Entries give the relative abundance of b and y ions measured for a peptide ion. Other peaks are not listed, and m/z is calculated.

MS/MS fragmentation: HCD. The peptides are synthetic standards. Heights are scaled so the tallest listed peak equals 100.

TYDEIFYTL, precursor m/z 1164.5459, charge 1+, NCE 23
233.150   9 (y2)
265.118   6 (b2)
380.145   9 (b3)
396.213   6 (y3)
509.188   61 (b4)
543.281   22 (y4)
622.272   85 (b5)
656.365   8 (y5)
769.340   100 (b6)
900.435   2 (y7)
932.404   91 (b7)
1033.451   59 (b8)

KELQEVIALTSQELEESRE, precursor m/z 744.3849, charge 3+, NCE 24
148.060   49 (y1)
304.162   26 (y2)
364.203   8 (b6++)
391.194   29 (y3)
456.263   25 (b8++)
499.287   10 (b4)
510.236   9 (y8++)
512.805   15 (b9++)
520.236   41 (y4)
553.752   7 (y9++)
563.329   40 (b10++)
604.276   11 (y10++)
649.279   74 (y5)
660.818   9 (y11++)
670.875   37 (b12++)
727.398   27 (b6)
735.396   100 (b13++)
762.363   80 (y6)
791.938   22 (b14++)
840.483   40 (b7)
856.459   11 (b15++)
891.405   43 (y7)
911.520   45 (b8)
920.981   10 (b16++)
1019.464   33 (y8)
1024.604   39 (b9)
1042.547   20 (b18++)
1106.496   28 (y9)
1125.651   15 (b10)
1207.544   16 (y10)

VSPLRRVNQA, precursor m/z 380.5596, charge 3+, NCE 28
187.108   8 (b2)
218.114   1 (y2)
332.156   1 (y3)
355.227   1 (b6++)
372.217   1 (y6++)
428.759   1 (y7++)
461.783   1 (b8++)
477.286   100 (y8++)
520.802   76 (y9++)
587.326   1 (y5)

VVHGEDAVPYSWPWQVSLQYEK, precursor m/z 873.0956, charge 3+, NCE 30
147.113   7 (y1)
276.155   4 (y2)
284.142   16 (y4++)
336.203   4 (b3)
393.224   2 (b4)
404.203   1 (b8++)
439.219   12 (y3)
452.730   4 (b9++)
522.267   3 (b5)
567.277   7 (y4)
577.777   1 (b11++)
590.803   3 (y9++)
637.294   5 (b6)
639.330   44 (y10++)
680.361   8 (y5)
708.331   34 (b7)
719.344   1 (b13++)
732.370   11 (y11++)
767.393   27 (y6)
807.400   100 (b8)
866.462   20 (y7)
904.452   2 (b9)
905.944   5 (y14++)
994.520   19 (y8)
1067.516   7 (b10)
1154.548   11 (b11)
1180.600   12 (y9)
1277.652   60 (y10)
1340.627   10 (b12)
1463.732   3 (y11)
1550.764   3 (y12)

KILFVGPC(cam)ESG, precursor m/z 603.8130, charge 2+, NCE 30
163.071   100 (y2)
242.186   17 (b2)
292.114   8 (y3)
329.718   3 (b6++)
355.270   56 (b3)
378.244   1 (b7++)
452.145   10 (y4)
458.260   3 (b8++)
502.339   30 (b4)
522.781   3 (b9++)
549.197   33 (y5)
566.297   2 (b10++)
601.407   91 (b5)
606.219   77 (y6)
658.429   30 (b6)
705.287   19 (y7)
755.481   5 (b7)
852.356   12 (y8)
915.512   19 (b8)
965.440   3 (y9)
1044.555   26 (b9)